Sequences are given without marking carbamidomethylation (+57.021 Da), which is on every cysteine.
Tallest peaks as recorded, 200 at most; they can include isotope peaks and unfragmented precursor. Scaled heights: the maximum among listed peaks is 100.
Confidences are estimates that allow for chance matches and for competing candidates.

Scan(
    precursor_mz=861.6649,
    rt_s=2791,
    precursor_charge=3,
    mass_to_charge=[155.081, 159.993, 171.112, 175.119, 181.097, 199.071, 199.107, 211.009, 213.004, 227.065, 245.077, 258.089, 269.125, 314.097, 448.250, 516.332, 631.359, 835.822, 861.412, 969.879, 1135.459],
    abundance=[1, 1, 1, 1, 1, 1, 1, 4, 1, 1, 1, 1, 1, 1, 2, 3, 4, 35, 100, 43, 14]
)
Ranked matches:
1. EDSDPTPGNPCYDGSHMCDTTAR (prob. 60%)
Precursor neutral mass: 2581.973 Da
Fragment assignments:
969.879: y17 2+
835.822: y14 2+
1135.459: y10
448.250: y4
269.125: int PGN
227.065: b2-H2O
258.089: int PC
314.097: b3-H2O
199.107: int PT
171.112: int PT-CO
175.119: y1
245.077: b2
181.097: int PT-H2O
155.081: int PG

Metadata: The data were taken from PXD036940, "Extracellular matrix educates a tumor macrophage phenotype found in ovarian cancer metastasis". Organism: Homo sapiens. Proteins were cut into peptides with trypsin. These spectra were measured on Q Exactive.